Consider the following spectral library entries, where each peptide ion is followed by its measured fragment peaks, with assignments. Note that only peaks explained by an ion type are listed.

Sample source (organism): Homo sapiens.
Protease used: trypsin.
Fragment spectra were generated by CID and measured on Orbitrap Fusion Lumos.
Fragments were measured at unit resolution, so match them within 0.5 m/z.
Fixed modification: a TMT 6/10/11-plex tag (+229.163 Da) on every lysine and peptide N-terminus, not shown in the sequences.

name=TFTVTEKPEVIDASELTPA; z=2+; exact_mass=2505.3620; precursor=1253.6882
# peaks
1818.8 : 2 b12
1704.9 : 1 b11+i
1703.9 : 2 b11
1590.8 : 1 b10
1266.4 : 2 b7+i
1265.5 : 5 b7
1160.6 : 100 b17²⁺
1151.6 : 36 b17-H2O²⁺
1110.1 : 42 b16²⁺
1053.7 : 27 b15²⁺
989.1 : 5 b14²⁺
945.6 : 6 b13²⁺
909.7 : 14 b12²⁺
908.4 : 3 b6
852.5 : 4 b11²⁺
795.9 : 2 b10²⁺
779.4 : 1 b5
746.5 : 2 b9²⁺
678.2 : 1 b4
Chance of being right: 99%